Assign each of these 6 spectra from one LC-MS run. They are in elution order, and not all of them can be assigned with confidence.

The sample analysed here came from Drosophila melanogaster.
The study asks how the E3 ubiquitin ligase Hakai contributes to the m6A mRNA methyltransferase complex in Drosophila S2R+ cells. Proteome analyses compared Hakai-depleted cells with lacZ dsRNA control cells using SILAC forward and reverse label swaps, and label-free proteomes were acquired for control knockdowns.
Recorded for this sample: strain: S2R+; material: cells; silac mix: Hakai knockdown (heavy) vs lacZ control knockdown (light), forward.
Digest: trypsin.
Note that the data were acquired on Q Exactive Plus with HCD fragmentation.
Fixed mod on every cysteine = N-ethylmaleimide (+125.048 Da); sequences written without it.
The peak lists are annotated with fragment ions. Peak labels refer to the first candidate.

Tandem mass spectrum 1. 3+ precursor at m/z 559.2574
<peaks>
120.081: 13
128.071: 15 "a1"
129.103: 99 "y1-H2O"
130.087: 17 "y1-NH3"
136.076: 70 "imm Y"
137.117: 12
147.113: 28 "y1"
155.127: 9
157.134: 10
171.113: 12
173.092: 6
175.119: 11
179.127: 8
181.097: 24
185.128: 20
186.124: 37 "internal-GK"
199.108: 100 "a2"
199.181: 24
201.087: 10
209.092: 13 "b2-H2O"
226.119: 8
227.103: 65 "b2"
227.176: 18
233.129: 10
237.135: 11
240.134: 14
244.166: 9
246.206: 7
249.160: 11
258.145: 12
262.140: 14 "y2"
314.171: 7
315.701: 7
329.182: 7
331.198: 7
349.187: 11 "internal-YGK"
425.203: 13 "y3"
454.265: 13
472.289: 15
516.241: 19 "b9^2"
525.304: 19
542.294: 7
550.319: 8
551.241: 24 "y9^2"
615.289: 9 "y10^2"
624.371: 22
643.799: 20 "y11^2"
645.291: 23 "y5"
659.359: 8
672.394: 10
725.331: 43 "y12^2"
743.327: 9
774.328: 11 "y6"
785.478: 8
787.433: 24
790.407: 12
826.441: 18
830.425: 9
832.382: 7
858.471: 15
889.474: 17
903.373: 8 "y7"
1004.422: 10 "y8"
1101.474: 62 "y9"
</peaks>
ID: (+26)-EAYGKPTEEGYYDK, highly likely, 85%; or something unlisted, less likely, 15%
Mods: an acetaldehyde adduct on the N-terminus
Protein's organism: Drosophila melanogaster

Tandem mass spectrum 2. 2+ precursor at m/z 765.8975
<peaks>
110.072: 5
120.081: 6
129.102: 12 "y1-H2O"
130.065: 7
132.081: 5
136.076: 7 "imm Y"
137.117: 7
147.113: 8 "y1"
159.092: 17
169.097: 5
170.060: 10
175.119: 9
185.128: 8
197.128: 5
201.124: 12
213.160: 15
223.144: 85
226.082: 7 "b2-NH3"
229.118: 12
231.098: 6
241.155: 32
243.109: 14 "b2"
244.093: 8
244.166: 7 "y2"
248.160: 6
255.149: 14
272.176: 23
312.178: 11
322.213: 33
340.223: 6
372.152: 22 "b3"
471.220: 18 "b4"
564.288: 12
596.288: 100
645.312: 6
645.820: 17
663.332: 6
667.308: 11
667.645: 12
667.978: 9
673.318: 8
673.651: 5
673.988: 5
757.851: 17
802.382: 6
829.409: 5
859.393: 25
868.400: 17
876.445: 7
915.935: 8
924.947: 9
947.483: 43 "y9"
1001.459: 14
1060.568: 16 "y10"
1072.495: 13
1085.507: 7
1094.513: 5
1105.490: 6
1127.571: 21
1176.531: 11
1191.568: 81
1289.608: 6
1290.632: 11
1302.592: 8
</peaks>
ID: NQQ(deam)VLPDGTYVAPK, about even, 50%; or N(deam)QQVLPDGTYVAPK, less likely, 20%; or NQ(deam)QVLPDGTYVAPK, less likely, 10%; or something unlisted, less likely, 20%
The site of the modification is ambiguous.

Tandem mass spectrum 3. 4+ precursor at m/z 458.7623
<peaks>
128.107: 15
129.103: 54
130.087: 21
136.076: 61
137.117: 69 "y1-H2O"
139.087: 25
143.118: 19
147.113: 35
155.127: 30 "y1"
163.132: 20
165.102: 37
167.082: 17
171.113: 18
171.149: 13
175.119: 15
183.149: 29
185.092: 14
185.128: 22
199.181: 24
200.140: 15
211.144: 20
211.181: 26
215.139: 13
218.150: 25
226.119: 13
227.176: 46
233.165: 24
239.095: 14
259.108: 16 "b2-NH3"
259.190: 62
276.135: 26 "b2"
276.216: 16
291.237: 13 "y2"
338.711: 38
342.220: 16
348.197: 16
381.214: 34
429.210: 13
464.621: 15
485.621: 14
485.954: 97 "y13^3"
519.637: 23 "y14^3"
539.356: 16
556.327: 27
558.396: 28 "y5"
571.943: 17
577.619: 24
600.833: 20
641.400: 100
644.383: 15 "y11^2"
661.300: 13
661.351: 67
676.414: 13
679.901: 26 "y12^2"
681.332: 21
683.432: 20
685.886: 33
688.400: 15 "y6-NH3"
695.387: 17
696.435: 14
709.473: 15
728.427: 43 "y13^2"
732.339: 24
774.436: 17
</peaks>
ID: FQTPADK(+8)LAFM(ox)GPLK(+8)K(+8), more likely than not, 80%; or something unlisted, less likely, 20%

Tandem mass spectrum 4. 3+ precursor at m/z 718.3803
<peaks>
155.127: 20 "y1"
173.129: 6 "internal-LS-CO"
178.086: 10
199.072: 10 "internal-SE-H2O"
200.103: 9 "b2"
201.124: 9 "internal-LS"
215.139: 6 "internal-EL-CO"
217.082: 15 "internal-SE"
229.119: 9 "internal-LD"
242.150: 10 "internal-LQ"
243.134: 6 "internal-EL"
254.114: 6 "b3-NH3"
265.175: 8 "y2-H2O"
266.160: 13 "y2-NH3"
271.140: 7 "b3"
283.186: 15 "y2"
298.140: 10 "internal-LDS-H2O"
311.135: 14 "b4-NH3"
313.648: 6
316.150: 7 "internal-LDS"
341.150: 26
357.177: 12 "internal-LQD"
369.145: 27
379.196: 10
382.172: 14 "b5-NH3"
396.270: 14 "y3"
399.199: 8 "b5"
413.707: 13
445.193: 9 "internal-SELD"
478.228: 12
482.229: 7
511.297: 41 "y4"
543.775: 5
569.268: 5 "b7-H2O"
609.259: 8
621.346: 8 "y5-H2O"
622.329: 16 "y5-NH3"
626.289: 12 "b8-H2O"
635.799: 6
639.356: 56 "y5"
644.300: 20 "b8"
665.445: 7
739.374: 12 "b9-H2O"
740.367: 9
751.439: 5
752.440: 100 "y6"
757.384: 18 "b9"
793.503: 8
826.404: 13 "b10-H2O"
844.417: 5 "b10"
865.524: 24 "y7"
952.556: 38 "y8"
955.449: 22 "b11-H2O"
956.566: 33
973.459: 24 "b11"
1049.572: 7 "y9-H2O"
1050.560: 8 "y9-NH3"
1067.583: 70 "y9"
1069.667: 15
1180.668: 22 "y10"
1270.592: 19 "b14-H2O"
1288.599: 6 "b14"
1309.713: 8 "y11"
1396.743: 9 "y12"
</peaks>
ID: QAAGASTGLSELDSLLQDLQK(+8), almost certain, 99%
Mods: a heavy SILAC label on K21
Molecular formula: C84[13C]6H153N23[15N]2O35

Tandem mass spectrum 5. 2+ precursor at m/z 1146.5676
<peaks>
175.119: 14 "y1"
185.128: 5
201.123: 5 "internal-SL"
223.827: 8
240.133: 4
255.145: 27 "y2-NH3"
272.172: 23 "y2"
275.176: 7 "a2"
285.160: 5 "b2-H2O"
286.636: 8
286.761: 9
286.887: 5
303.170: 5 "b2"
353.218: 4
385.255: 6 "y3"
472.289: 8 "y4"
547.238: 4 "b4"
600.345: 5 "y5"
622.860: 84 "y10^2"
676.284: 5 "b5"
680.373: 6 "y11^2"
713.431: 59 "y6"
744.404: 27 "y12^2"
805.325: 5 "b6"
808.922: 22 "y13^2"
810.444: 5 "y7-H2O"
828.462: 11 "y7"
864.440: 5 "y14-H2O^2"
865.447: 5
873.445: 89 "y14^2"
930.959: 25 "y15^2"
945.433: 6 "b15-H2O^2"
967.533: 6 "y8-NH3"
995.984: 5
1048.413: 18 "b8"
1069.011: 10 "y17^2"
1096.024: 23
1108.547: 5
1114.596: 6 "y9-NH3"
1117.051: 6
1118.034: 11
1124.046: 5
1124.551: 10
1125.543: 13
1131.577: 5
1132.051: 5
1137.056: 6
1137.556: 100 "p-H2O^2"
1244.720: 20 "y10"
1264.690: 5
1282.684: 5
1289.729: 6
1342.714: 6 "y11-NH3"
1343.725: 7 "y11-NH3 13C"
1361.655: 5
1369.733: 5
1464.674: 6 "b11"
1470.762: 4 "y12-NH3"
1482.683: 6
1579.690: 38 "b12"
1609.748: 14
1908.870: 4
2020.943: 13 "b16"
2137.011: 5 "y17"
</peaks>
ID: (ac)-LFEDEEQDLFRDLQSLPR, more likely than not, 80%; or something unlisted, less likely, 20%

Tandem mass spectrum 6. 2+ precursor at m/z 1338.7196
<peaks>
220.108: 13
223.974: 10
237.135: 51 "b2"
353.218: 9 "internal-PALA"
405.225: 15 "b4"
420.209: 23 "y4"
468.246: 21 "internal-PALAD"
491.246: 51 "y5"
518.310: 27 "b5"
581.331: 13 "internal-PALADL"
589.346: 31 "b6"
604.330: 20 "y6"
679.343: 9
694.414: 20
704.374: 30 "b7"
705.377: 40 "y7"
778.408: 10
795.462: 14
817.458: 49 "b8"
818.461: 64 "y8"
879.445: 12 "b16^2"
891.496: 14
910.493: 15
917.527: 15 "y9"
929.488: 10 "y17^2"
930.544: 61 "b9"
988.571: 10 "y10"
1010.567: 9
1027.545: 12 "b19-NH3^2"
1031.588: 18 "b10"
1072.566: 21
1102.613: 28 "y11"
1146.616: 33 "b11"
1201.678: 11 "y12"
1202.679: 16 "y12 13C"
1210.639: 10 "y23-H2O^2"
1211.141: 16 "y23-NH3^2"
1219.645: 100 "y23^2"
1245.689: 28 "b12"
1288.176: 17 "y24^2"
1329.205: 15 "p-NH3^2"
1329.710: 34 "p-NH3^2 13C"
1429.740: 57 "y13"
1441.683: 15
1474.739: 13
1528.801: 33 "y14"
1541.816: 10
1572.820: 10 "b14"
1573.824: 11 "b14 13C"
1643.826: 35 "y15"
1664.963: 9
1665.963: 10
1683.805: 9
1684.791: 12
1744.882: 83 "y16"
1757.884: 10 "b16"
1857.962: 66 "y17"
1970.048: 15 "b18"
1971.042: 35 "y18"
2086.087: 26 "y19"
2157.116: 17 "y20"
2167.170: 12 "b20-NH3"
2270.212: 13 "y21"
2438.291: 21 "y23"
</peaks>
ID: VHPALADLLTDVCVNAVLTIASADK picked at isotope +2, almost certain, 99%
Mods: only the fixed ones
Molecular formula: C118H196N30O38S
Protein's organism: Drosophila melanogaster